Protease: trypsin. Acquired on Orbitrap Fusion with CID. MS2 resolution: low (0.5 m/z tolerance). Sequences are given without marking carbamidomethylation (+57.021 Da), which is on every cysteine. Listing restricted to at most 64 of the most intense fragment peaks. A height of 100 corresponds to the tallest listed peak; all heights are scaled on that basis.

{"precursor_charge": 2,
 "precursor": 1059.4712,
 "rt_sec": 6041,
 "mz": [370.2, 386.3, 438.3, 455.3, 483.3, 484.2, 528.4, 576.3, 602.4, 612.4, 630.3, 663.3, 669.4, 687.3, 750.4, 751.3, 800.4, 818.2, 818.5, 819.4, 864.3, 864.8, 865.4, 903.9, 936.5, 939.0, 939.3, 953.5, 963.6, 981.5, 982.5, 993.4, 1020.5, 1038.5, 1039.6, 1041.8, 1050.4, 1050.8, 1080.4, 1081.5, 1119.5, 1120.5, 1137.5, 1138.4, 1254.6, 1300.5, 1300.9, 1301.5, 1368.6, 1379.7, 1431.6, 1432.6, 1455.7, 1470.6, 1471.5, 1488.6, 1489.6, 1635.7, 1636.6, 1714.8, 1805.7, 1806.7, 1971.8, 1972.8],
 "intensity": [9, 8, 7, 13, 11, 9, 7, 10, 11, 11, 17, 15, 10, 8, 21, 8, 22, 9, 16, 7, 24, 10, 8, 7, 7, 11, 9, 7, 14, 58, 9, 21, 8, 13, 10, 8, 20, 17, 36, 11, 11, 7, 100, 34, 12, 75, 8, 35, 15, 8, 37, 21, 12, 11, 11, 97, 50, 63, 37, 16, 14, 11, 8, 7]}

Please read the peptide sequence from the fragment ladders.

Given a precursor m/z of 1059.4712 and a charge of 2+, the neutral mass equals 2116.928 Da.

Here is the y series, read from the C-terminus and starting from water plus a proton (19.018):
y(n) 576.3: +557.3 = a stretch of undetermined residues
y(n) 663.3: +87.0 = S
y(n) 750.4: +87.1 = S
y(n) 864.3: +113.9 = N
y(n) 993.4: +129.1 = E
y(n) 1080.4: +87.0 = S
y(n) 1137.5: +57.1 = G
y(n) 1300.5: +163.0 = Y
y(n) 1431.6: +131.1 = M
y(n) 1488.6: +57.0 = G
y(n) 1635.7: +147.1 = F
y(n) 1805.7: +170.0 = a mass that would fit A + V, or G + L/I
Mass difference, last y ion to MH+: 312.2 = perhaps R + R

From a start of one proton (1.007), the b ions read from the N-terminal end:
b(n) 370.2: +369.2 = a stretch of undetermined residues
b(n) 483.3: +113.1 = L/I
b(n) 630.3: +147.0 = F
b(n) 687.3: +57.0 = G
b(n) 981.5: +294.2 = a mass that would fit F + F, or F + M(+15.99), or M + Y, or M(+15.99) + M(+15.99)
b(n) 1038.5: +57.0 = G
b(n) 1254.6: +216.1 = a mass that would fit D + T, or E + S
b(n) 1368.6: +114.0 = N
b(n) 1455.7: +87.1 = S
b(n) 1714.8: +259.1 = a mass that would fit C(+57.02) + V, or K/Q + M
b(n) 1971.8: +257.0 = a mass that would fit A + W, or C(+57.02) + P, or E + K/Q, or R + T
From the final b ion to the whole peptide (MH+ minus water): 128.1 = K/Q

Across the two ladders, b 370.2 to the complement of y 1805.7: 57.0 = G
Across the two ladders, b 1714.8 to the complement of y 576.3: 172.2 = a mass that would fit A + T, or D + G

These singly charged ions give only part of the sequence: {312.2}GLFGMYGSENSS{172.2}{257.0}(K/Q). Mass does not tell L from I, so L stands for either.

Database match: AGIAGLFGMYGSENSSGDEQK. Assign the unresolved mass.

Gap 312.2 -> AGIA (312.180)
Gap 172.2 -> GD (172.048)
Gap 257.0 -> EQ (257.101)
Total: 2116.937 Da calculated, 2116.928 Da from the precursor.

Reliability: very high, 99%
Peak labels: 1137.5 is y11, 1488.6 is y14, 1300.5 is y12, 1635.7 is y15, 981.5 is b10, 1489.6 is y14 13C, 1431.6 is y13, 1636.6 is y15 13C, 1080.4 is y10, 1138.4 is y11 13C, 864.3 is y8, 800.4 is b9-H2O, 1432.6 is y13 13C, 750.4 is y7, 993.4 is y9, 1050.4 is p-H2O²⁺, 630.3 is b7, 818.5 is b9 or y15²⁺, 1714.8 is b18, 1368.6 is b14, 663.3 is y6, 963.6 is b10-H2O, 1805.7 is y17, 1038.5 is b11, 455.3 is a6, 1455.7 is b15, 1254.6 is b13, 1081.5 is y10 13C, 1470.6 is y14-H2O, 602.4 is a7, 939.0 is y18²⁺, 612.4 is b7-H2O, 1806.7 is y17 13C, 1471.5 is y14-H2O 13C, 1119.5 is y11-H2O, 483.3 is b6, 669.4 is b8-H2O, 576.3 is y5, 1039.6 is b11 13C, 370.2 is b5, 982.5 is b10 13C, 1020.5 is b11-H2O, 751.3 is y7 13C, 687.3 is b8, 1971.8 is b20, 386.3 is y3-H2O, 903.9 is y17²⁺, 953.5 is a10